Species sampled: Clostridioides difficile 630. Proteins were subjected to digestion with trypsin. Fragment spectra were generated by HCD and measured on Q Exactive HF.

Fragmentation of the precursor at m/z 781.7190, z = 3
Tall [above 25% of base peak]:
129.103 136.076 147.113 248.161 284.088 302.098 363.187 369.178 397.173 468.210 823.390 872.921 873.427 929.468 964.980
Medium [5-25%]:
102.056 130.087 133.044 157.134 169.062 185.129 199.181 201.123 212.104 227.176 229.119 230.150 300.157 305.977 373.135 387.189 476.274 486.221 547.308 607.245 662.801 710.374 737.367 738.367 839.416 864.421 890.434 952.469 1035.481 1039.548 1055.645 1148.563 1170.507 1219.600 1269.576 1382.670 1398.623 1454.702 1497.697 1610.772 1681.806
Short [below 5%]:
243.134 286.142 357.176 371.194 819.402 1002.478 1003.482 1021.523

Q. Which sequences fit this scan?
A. EGDIAIVGDRYDSIEYAIDTK 0.99

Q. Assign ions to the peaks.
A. 102.056: a1, 129.103: y1-18, 130.087: y1-17, 136.076: Y immonium, 147.113: y1, 157.134: internal IA-28, 169.062: b2-18, 185.129: internal IA, 201.123: internal SI, 229.119: internal DI, 230.150: y2-18, 243.134: internal IE, 248.161: y2, 284.088: b3-18, 286.142: internal GDI, 300.157: internal DIA, 302.098: b3, 357.176: internal GDIA, 363.187: y3, 397.173: b4-18, 468.210: b5-18, 476.274: y4, 486.221: b5, 547.308: y5, 710.374: y6, 737.367: y12(2+), 823.390: y14(2+), 839.416: y7, 864.421: y15-17(2+), 872.921: y15(2+), 873.427: y15(2+) M+1, 929.468: y16(2+), 964.980: y17(2+), 1021.523: y18(2+)

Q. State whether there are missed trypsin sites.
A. 1 missed: after R10.

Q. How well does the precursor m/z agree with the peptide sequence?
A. Compared with the calculated m/z (781.7165), the error amounts to +3.1 ppm.

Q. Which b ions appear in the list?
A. b3 and b5.